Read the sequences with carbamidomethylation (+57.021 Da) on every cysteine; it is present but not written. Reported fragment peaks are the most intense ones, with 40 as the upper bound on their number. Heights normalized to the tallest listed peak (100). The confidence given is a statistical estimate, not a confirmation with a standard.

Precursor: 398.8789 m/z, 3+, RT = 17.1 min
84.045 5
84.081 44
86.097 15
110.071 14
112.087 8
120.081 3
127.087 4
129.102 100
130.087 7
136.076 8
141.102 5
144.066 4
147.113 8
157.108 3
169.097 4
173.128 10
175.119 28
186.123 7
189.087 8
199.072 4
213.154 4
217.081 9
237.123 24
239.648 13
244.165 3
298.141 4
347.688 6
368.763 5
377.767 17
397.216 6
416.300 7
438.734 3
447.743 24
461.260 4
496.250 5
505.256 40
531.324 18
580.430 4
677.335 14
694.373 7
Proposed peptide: GKDTVSEFRR
Probability: 99%
Monoisotopic mass: 1193.6153 Da | Stretches of unproven order: G1-K2, S6-E7, F8-R9
Matched peaks: 175.119 -> y1 | 239.648 -> y3^2+ | 347.688 -> y5^2+ | 397.216 -> y6^2+ | 447.743 -> y7^2+ | 505.256 -> y8^2+ | 186.123 -> b2 | 157.108 -> y1-18 | 461.260 -> y3-17 | 677.335 -> y5-17 | 438.734 -> y7-18^2+ | 496.250 -> y8-18^2+ | 169.097 -> b2-17 | 84.045 -> immonium E-18 | 84.081 -> immonium K-17 | 112.087 -> immonium R-17 | 120.081 -> immonium F

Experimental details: Species of origin: Dreissena polymorpha. Digest: trypsin. These spectra were measured on Q Exactive.